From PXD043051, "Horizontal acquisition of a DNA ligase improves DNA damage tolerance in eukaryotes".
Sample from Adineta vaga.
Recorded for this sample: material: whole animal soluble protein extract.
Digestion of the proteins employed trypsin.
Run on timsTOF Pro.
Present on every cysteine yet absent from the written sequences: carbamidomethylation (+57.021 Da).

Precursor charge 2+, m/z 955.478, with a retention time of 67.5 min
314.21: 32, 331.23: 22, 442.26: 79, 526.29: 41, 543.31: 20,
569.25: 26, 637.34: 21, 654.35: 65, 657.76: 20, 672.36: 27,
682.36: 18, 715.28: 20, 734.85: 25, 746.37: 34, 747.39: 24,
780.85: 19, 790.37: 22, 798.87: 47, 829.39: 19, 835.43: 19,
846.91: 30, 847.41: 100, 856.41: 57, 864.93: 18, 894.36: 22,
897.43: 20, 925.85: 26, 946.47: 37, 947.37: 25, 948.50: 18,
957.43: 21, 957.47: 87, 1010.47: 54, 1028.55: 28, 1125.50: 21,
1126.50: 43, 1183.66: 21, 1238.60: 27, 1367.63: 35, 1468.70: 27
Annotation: 1125.50: y9+; 1238.60: y10+ +L; 1367.63: y11+ +E; 1468.70: y12+ +T; 734.85: y12++; 798.87: y13++ +Q; 314.21: b3+ +SIL; 442.26: b4+ +Q; 543.31: b5+ +T; 672.36: b6+ +E; 790.37: y13-NH3++; 846.91: y14-NH3++; 526.29: b5-NH3+; 654.35: b6-H2O+; 946.47: precursor-H2O++
Peptide call: SILQTELNYTDEQLDK (probable)
Modified residues: none; Formula: C82H132N20O32; Monoisotopic mass: 1908.9317 Da; Matched intensity: 41%; Cleavages seen: 5 of 15; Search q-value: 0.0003; Protein match: Uncharacterized protein (EDS130_LOCUS14735, A0A814GM06); Residues: 381-396; Neutral mass: 1908.941 Da